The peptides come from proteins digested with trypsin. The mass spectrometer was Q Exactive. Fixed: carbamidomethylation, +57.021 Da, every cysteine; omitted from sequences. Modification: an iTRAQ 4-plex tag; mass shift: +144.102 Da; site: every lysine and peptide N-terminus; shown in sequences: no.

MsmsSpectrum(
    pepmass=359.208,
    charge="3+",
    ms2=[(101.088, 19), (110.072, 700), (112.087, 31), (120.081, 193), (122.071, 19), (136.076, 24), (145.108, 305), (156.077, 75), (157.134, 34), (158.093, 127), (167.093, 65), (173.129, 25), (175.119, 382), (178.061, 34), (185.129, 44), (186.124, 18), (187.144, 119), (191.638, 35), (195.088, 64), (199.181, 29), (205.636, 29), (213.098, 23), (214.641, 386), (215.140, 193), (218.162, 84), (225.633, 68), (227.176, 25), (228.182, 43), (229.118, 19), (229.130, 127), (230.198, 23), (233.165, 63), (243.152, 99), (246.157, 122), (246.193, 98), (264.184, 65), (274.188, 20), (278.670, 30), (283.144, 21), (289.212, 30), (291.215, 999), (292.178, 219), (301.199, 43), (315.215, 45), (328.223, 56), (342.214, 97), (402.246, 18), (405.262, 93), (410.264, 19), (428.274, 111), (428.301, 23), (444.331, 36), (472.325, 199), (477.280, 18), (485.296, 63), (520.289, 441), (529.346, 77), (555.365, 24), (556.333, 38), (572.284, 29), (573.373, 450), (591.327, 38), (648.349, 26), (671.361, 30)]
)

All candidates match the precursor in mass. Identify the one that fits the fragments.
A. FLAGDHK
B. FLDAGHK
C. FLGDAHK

Answer B: FLDAGHK. b and y ions matched: 7 for A, 13 for B and 7 for C.

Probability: 99%
What each peak is: 291.22 is y1; 428.27 is y2; 214.64 is y2(2+); 485.30 is y3; 243.15 is y3(2+); 556.33 is y4; 278.67 is y4(2+); 671.36 is y5; 292.18 is b1; 405.26 is b2; 520.29 is b3; 591.33 is b4; 648.35 is b5; 274.19 is y1-NH3; 410.26 is y2-H2O; 264.18 is a1; 167.09 is GH-CO internal; 195.09 is GH internal; 229.12 is LD internal; 110.07 is H immonium; 120.08 is F immonium; 145.11 is intact tag; 215.14 is y2(2+) 13C